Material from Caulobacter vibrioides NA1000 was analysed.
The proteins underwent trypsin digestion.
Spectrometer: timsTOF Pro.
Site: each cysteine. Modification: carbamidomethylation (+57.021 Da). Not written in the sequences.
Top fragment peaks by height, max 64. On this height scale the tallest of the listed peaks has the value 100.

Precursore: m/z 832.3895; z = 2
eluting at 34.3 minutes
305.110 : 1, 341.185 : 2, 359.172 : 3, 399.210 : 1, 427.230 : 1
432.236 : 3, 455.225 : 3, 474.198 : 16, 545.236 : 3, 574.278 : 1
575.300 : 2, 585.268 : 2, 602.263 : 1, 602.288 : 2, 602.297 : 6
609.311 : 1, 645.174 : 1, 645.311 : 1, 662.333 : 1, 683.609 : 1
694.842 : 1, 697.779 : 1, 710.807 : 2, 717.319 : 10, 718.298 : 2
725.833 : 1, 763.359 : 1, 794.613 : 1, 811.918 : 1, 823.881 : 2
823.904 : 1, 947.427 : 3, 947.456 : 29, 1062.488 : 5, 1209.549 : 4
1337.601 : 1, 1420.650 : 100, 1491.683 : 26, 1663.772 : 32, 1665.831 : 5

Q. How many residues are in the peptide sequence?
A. Residues: 15.

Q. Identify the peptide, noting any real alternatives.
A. TAAPNFDPSTTEAWR [very strong]

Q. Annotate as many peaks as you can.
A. 432.236 [y3]; 662.333 [y5]; 947.456 [y8]; 1062.488 [y9]; 1209.549 [y10]; 1420.650 [y12]; 1491.683 [y13]; 341.185 [b4]; 455.225 [b5]; 602.297 [b6]; 717.319 [b7]; 645.311 [y5-NH3]; 585.268 [b6-NH3]; 427.230 [a5]; 823.881 [parent-NH3²⁺]; 1663.772 [parent]; 359.172 [int(PNF)]; 474.198 [int(PNFD)]

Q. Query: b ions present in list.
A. b4, b5, b6 and b7.